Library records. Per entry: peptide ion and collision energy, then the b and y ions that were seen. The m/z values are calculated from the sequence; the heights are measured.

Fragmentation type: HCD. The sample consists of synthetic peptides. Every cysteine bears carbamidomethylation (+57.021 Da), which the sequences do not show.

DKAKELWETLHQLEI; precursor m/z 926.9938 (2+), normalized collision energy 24
315.166/4.7 b3; 443.261/10.4 b4
502.287/8.6 y4; 572.304/5.5 b5
639.346/14.3 y5; 676.354/6.6 b11++
685.388/11.2 b6; 740.383/45.5 b12++
752.430/4.1 y6; 796.925/56.4 b13++
805.433/5.9 y13++; 853.478/11.5 y7
861.446/100.0 b14++; 869.480/18.3 y14++
871.467/8.3 b7; 982.520/11.3 y8
1000.510/9.8 b8; 1168.600/11.1 y9
1214.642/5.5 b10

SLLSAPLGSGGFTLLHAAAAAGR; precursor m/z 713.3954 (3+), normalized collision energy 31
175.119/6.3 y1; 201.123/18.3 b2
303.178/2.4 y3; 314.207/2.2 b3
374.215/4.7 y4; 401.239/2.9 b4
472.277/3.9 b5; 516.289/6.4 y6
587.326/11.4 y7; 628.349/2.6 y13++
656.860/3.9 y14++; 700.376/8.9 y15++
724.385/15.0 y8; 728.886/25.7 y16++
776.430/2.5 b16++; 785.428/11.2 y17++
833.955/100.0 y18++; 837.469/9.3 y9
869.473/10.0 y19++; 912.989/9.4 y20++
950.553/3.8 y10; 969.531/4.6 y21++
1051.601/5.0 y11; 1456.766/3.4 y16

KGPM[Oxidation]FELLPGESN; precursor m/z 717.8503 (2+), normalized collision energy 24
133.061/5.8 y1; 220.093/19.9 y2
349.135/1.4 y3; 406.157/0.7 y4
410.207/0.2 b7++; 430.212/0.4 b4
466.749/0.9 b8++; 503.210/100.0 y5
515.276/1.0 b9++; 543.786/0.7 b10++
577.280/1.0 b5; 608.308/3.6 b11++
616.294/6.4 y6; 651.824/3.7 b12++
706.323/1.4 b6; 729.378/0.4 y7
819.407/6.7 b7; 858.420/0.2 y8
932.491/97.7 b8; 1005.489/0.3 y9
1029.544/0.9 b9; 1086.565/2.2 b10
1215.608/12.9 b11; 1302.640/2.6 b12

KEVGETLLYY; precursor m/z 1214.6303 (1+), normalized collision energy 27
258.145/2.9 b2; 345.145/1.8 y2
357.213/4.3 b3; 543.277/17.5 b5
644.325/16.7 b6; 757.409/48.9 b7
858.424/1.5 y7; 870.493/100.0 b8
957.493/2.5 y8; 1033.556/85.4 b9

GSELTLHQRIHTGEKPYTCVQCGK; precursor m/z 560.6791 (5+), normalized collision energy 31
145.061/100.0 b2; 147.113/35.0 y1
204.134/24.1 y2; 274.103/15.0 b3
364.165/56.9 y3; 376.165/10.8 y6++
426.689/8.1 y7++; 492.223/57.1 y4
556.747/45.6 y9++; 591.292/56.7 y5
620.794/11.3 y10++; 636.844/9.9 b11++
645.317/21.6 y16+++; 683.689/14.8 b18+++
688.003/61.6 y17+++; 713.826/17.9 y12++
733.690/96.4 y18+++; 751.323/51.1 y6
764.350/23.0 y13++; 771.384/41.4 y19+++
805.067/72.9 y20+++; 832.880/13.6 y14++
852.370/52.7 y7; 1015.434/10.1 y8
1112.486/32.2 y9

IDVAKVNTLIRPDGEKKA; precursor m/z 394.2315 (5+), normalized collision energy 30
218.150/71.5 y2; 229.118/20.3 b2
266.658/11.9 y5++; 346.245/23.0 y3
376.224/8.4 y10+++; 450.749/12.8 y8++
498.288/7.1 b14+++; 507.291/77.5 y9++
523.642/34.4 y14+++; 532.309/21.7 y5
547.321/75.4 y15+++; 563.833/32.3 y10++
614.356/23.3 y11++; 671.378/78.2 y12++
720.912/100.0 y13++; 744.389/9.3 y7
811.449/7.3 b15++

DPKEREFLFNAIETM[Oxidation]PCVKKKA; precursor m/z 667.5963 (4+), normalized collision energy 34
213.087/29.9 b2; 218.150/57.3 y2
346.245/24.9 y3; 388.201/4.2 b9+++
415.749/55.3 y7++; 474.340/29.2 y4
489.267/12.2 y8++; 508.264/27.6 b8++
539.791/23.6 y9++; 573.408/12.0 y5
581.798/56.4 b9++; 604.312/61.6 y10++
660.854/42.6 y11++; 674.338/87.0 b11++
696.373/31.5 y12++; 730.880/22.5 b12++
733.439/12.1 y6; 753.394/27.1 y13++
776.401/9.9 y19+++; 819.099/7.6 y20+++
826.929/11.1 y14++; 830.492/100.0 y7
977.527/8.6 y8; 1015.521/15.5 b8
1078.575/9.8 y9; 1207.617/8.5 y10

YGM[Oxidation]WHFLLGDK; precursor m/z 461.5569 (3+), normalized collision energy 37
147.113/76.2 y1; 221.092/25.8 b2
262.140/34.1 y2; 319.161/100.0 y3
368.127/9.9 b3; 415.232/36.7 y7++
432.245/70.8 y4; 545.329/46.4 y5
581.789/7.9 y9++; 692.398/57.6 y6
829.457/46.2 y7; 1015.536/7.2 y8

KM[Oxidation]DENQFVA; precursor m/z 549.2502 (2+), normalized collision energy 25
189.123/32.2 y2; 276.138/1.3 b2
317.629/3.0 b5++; 336.192/3.3 y3
381.658/58.7 b6++; 391.165/1.4 b3
455.192/70.0 b7++; 504.726/18.3 b8++
520.207/2.9 b4; 634.250/6.5 b5
762.309/92.6 b6; 909.377/100.0 b7
1008.445/2.1 b8

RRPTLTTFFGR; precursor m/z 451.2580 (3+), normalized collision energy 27
157.108/24.5 b2++; 175.119/90.0 y1
232.140/23.7 y2; 256.159/7.0 b4++
263.642/11.6 y4++; 312.701/11.2 b5++
313.210/8.4 b2; 314.166/7.8 y5++
363.224/13.8 b6++; 364.690/8.1 y6++
379.209/56.2 y3; 413.748/9.2 b7++
487.283/61.5 b8++; 520.282/13.3 y9++
526.277/75.0 y4; 560.817/51.0 b9++
589.327/74.6 b10++; 598.333/49.7 y10++
627.325/100.0 y5; 728.373/59.9 y6
841.457/13.0 y7; 1039.557/14.3 y9

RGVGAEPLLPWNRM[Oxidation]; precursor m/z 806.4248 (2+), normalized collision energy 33
166.053/16.9 y1; 441.257/8.4 b5
447.264/3.2 b9++; 570.299/73.9 b6
719.329/13.7 y5; 723.902/56.0 b13++
780.436/25.2 b8; 893.520/100.0 b9
1042.550/21.0 y8; 1176.652/8.0 b11
1290.695/5.4 b12